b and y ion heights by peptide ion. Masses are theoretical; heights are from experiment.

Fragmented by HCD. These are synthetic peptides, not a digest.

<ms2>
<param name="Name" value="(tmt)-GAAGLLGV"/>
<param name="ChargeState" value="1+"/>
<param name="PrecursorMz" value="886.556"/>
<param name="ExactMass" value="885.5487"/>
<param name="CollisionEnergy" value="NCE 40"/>
<MZ>287.192 288.192 358.229 401.276 429.266 458.297 486.287 599.371 712.456 769.477</MZ>
<RelativeIntensity>15 2 36 13 34 5 85 100 43 18</RelativeIntensity>
<ann>"b1" "y3" "b2" "y4" "b3" "y5" "b4" "b5" "b6" "b7"</ann>
</ms2>

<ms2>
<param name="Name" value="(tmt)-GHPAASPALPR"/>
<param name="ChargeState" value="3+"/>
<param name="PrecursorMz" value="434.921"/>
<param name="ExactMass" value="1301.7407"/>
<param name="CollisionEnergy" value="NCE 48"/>
<MZ>175.119 212.629 261.155 272.172 277.176 287.192 296.674 385.256 424.251 456.293 521.303 553.346 592.340 640.378 711.415 782.452</MZ>
<RelativeIntensity>13 9 5 17 1 53 3 5 100 11 2 10 2 3 4 3</RelativeIntensity>
<ann>"y1" "b2++" "b3++" "y2" "y5++" "b1" "b4++" "y3" "b2" "y4" "b3" "y5" "b4" "y6" "y7" "y8"</ann>
</ms2>

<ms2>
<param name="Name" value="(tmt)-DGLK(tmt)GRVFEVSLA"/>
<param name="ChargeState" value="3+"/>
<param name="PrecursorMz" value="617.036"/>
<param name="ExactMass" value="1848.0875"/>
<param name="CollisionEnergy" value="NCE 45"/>
<MZ>203.139 345.197 402.219 436.784 465.295 515.303 543.345 666.414 724.445 730.935 752.956 780.469 823.985 977.541</MZ>
<RelativeIntensity>40 88 35 75 27 23 30 22 20 100 15 25 12 12</RelativeIntensity>
<ann>"y2" "b1" "b2" "b4++" "b5++" "b3" "b6++" "b8++" "y11++" "b9++" "y12++" "b10++" "b11++" "y9"</ann>
</ms2>

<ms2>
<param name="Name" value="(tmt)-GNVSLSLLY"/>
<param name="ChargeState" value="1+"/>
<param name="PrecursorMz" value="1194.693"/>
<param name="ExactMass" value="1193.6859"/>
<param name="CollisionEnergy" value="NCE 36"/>
<MZ>287.192 295.165 401.235 500.303 587.335 700.419 787.451 900.535 1013.619</MZ>
<RelativeIntensity>13 1 60 49 100 53 91 24 7</RelativeIntensity>
<ann>"b1" "y2" "b2" "b3" "b4" "b5" "b6" "b7" "b8"</ann>
</ms2>

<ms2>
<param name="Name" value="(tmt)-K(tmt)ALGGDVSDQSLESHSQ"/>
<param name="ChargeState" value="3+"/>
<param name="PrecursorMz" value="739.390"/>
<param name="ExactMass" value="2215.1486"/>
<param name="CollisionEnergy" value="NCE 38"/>
<MZ>147.076 234.108 294.218 329.736 371.167 386.278 414.789 443.300 458.199 500.813 550.347 587.242 587.428 593.863 651.377 658.465 715.406 758.922 815.464 879.986 923.502 1000.619 1099.688 1301.747</MZ>
<RelativeIntensity>13 14 9 8 21 10 7 4 10 100 22 5 10 18 87 3 43 49 11 15 7 9 3 5</RelativeIntensity>
<ann>"y1" "y2" "b1++" "b2++" "y3" "b3++" "b4++" "b5++" "y4" "b6++" "b7++" "y5" "b1" "b8++" "b9++" "b2" "b10++" "b11++" "b12++" "b13++" "b14++" "b6" "b7" "b9"</ann>
</ms2>

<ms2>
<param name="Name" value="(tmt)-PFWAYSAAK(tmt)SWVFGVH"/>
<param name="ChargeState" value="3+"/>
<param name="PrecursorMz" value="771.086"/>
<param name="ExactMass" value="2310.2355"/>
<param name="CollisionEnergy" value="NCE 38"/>
<MZ>156.077 255.145 312.167 459.235 474.291 660.371 731.408 740.921 784.437 877.477 894.471 927.011 1000.545 1029.056 1078.590</MZ>
<RelativeIntensity>100 7 9 8 7 8 10 8 15 20 5 19 12 23 8</RelativeIntensity>
<ann>"y1" "y2" "y3" "y4" "b2" "b3" "b4" "b9++" "b10++" "b11++" "b5" "b12++" "b13++" "b14++" "b15++"</ann>
</ms2>

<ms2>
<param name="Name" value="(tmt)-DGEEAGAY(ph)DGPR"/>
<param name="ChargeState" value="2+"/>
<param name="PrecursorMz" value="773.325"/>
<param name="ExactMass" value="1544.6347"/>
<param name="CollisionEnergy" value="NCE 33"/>
<MZ>175.119 272.172 329.193 345.197 402.219 444.220 531.261 660.304 687.250 731.341 758.287 788.362 815.308 859.399 886.345 1015.388 1102.429 1201.452 1217.456 1274.478 1371.530</MZ>
<RelativeIntensity>6 7 100 21 3 1 10 12 1 9 1 4 6 6 6 2 3 8 27 4 1</RelativeIntensity>
<ann>"y1" "y2" "y3" "b1" "b2" "y4" "b3" "b4" "y5" "b5" "y6" "b6" "y7" "b7" "y8" "y9" "b8" "y11" "b9" "b10" "b11"</ann>
</ms2>

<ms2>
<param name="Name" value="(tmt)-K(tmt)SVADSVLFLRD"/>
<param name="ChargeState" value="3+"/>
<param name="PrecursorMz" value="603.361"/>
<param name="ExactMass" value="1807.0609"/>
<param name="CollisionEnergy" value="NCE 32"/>
<MZ>290.146 294.218 337.734 387.268 403.230 422.786 480.300 523.816 550.298 573.350 629.892 663.382 703.426 759.968 762.451 849.483 964.510 1035.547 1134.615 1145.693 1221.647</MZ>
<RelativeIntensity>3 11 16 33 3 16 100 25 7 49 62 10 21 6 4 28 6 10 2 1 4</RelativeIntensity>
<ann>"y2" "b1++" "b2++" "b3++" "y3" "b4++" "b5++" "b6++" "y4" "b7++" "b8++" "y5" "b9++" "b10++" "y6" "y7" "y8" "y9" "y10" "b7" "y11"</ann>
</ms2>

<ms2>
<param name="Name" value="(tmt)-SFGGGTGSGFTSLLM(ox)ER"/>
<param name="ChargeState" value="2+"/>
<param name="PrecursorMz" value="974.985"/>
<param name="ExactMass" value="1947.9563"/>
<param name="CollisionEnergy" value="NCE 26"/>
<MZ>175.119 304.162 317.202 451.197 464.271 521.292 564.281 578.314 635.335 677.365 686.332 714.843 736.383 764.397 793.404 816.888 865.445 880.436 937.458 1012.513 1069.535 1084.526 1156.567 1185.574 1213.588 1272.606 1314.636 1371.657 1385.690 1428.679 1485.700 1498.774 1632.769 1645.809 1774.852</MZ>
<RelativeIntensity>100 17 78 14 72 41 18 23 25 11 5 4 41 16 20 10 17 39 15 9 19 25 11 23 23 21 13 10 30 17 30 35 22 6 20</RelativeIntensity>
<ann>"y1" "y2" "b1" "y3" "b2" "b3" "y4" "b4" "b5" "y5" "y13++" "y14++" "b6" "y6" "b7" "y16++" "y7" "b8" "b9" "y8" "y9" "b10" "y10" "b11" "y11" "b12" "y12" "y13" "b13" "y14" "y15" "b14" "y16" "b15" "b16"</ann>
</ms2>

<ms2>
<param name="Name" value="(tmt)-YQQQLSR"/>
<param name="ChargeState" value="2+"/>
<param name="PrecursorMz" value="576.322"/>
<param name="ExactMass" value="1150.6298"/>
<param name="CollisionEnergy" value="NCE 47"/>
<MZ>175.119 262.151 375.235 393.234 503.294 521.292 631.352 649.351 759.411 777.409</MZ>
<RelativeIntensity>98 26 16 94 9 100 11 67 18 34</RelativeIntensity>
<ann>"y1" "y2" "y3" "b1" "y4" "b2" "y5" "b3" "y6" "b4"</ann>
</ms2>

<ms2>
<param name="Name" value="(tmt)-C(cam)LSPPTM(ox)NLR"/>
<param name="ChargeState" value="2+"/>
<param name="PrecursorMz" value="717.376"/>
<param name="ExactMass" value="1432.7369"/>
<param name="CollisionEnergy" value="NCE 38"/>
<MZ>175.119 288.203 390.201 402.246 503.285 549.281 590.317 687.370 844.435 885.470 931.467 1044.551</MZ>
<RelativeIntensity>50 8 81 9 46 2 100 4 6 12 3 2</RelativeIntensity>
<ann>"y1" "y2" "b1" "y3" "b2" "y4" "b3" "b4" "y7" "b6" "y8" "y9"</ann>
</ms2>

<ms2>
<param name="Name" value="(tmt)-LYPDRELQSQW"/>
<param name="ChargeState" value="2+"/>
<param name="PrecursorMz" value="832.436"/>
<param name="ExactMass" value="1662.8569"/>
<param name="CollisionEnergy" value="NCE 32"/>
<MZ>205.097 333.156 343.254 420.188 437.753 502.274 506.318 558.816 622.845 661.330 666.361 718.397 730.391 874.498 946.474 1003.541 1061.501 1116.625 1158.554 1244.684 1321.617 1331.716 1459.774</MZ>
<RelativeIntensity>11 7 79 4 8 10 73 9 27 2 27 57 100 5 79 5 4 8 92 17 92 12 7</RelativeIntensity>
<ann>"y1" "y2" "b1" "y3" "b5++" "b6++" "b2" "b7++" "b8++" "y5" "b9++" "b4" "b10++" "b5" "y7" "b6" "y8" "b7" "y9" "b8" "y10" "b9" "b10"</ann>
</ms2>